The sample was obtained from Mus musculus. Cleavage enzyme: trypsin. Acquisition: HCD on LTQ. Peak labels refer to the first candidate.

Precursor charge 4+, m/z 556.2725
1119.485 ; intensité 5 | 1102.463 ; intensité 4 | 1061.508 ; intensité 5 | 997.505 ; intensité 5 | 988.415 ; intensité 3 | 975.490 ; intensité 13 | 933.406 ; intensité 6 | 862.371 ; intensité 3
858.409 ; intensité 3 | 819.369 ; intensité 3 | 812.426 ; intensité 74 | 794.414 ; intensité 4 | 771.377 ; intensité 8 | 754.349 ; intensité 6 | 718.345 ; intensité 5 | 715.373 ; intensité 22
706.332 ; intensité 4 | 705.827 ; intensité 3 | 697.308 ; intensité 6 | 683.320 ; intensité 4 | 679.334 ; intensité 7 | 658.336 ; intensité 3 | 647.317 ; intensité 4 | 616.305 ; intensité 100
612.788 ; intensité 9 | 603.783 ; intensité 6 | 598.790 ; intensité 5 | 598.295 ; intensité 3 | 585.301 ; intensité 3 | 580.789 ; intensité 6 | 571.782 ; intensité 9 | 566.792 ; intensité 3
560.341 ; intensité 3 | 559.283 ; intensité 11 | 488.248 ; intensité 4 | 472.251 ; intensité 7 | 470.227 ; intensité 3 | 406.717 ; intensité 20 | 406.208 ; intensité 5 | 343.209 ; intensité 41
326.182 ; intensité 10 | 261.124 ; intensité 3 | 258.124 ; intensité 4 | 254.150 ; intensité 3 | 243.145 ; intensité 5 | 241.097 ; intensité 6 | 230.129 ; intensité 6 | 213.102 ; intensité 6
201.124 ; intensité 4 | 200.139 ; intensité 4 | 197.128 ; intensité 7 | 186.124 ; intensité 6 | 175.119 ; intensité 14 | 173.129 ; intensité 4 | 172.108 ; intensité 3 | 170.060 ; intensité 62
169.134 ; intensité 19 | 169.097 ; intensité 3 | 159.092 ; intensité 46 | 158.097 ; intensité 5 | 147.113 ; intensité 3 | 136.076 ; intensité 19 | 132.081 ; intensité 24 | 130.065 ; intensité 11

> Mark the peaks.
| m/z | ion |
|---|---|
| 136.076 | immonium Y |
| 159.092 | immonium W |
| 169.097 | int. PA |
| 169.134 | int. PV-CO |
| 172.108 | y3++ |
| 175.119 | y1 |
| 186.124 | int. GK |
| 197.128 | int. PV |
| 230.129 | a2 |
| 243.145 | int. GGK |
| 254.150 | int. PVG |
| 258.124 | b2 |
| 261.124 | int. YP |
| 326.182 | y3-NH3 |
| 343.209 | y3 |
| 406.208 | int. GGKY |
| 406.717 | y8++ |
| 470.227 | int. PVGSE |
| 472.251 | y4 |
| 488.248 | y9++ |
| 559.283 | y5 |
| 598.295 | y6-H2O |
| 616.305 | y6 |
| 679.334 | y19+++ |
| 683.320 | b19+++ |
| 697.308 | b12-NH3++ |
| 705.827 | b12++ |
| 706.332 | b12++ M+1 |
| 715.373 | y7 |
| 754.349 | b13++ |
| 771.377 | b6 |
| 794.414 | y8-H2O |
| 812.426 | y8 |
| 858.409 | b7 |
| 975.490 | y9 |
| 988.415 | b8-NH3 |
| 1102.463 | b10-NH3 |
| 1119.485 | b10 |

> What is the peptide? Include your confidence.
WADRLESM[Oxidation]GGKYPVGSEPAR
Estimated confidence: near certain

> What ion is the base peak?
m/z 616.305 is labelled y6, which refers to the last 6 residues (GSEPAR), charge 1+.

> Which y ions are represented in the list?
y1, y3, y4, y5, y6, y7, y8, y9 and y19.

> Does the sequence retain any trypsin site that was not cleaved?
The enzyme failed to cut after R4 and K11, giving a count of 2.

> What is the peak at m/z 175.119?
m/z 175.119 is assigned as y1, that is, the last residue (R), charge 1+.